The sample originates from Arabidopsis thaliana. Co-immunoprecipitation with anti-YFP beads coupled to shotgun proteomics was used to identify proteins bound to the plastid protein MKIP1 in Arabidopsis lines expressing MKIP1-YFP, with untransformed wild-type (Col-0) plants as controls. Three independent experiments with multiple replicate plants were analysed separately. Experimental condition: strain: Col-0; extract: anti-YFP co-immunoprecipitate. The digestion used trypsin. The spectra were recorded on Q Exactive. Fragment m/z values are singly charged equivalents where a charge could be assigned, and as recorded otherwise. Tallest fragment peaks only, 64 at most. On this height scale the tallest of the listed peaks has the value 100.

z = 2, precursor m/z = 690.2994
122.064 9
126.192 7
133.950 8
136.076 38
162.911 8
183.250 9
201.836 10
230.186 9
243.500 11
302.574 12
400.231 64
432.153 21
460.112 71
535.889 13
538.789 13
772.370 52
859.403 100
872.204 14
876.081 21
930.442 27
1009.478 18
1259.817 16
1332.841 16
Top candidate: GGYGDASNSGNPQR
Posterior probability: 90%
Formula: C54H82N20O23
Share of listed intensity explained: 53%
Backbone bonds with an ion: 4 of 13
Neutral mass: 1378.584 Da
Order not fixed by the main ion series: G1-D5, N8-N11, P12-R14
Fragment assignments:
  400.231 y3
  772.370 y7
  859.403 y8
  930.442 y9
  432.153 b5-H2O
  136.076 immonium Y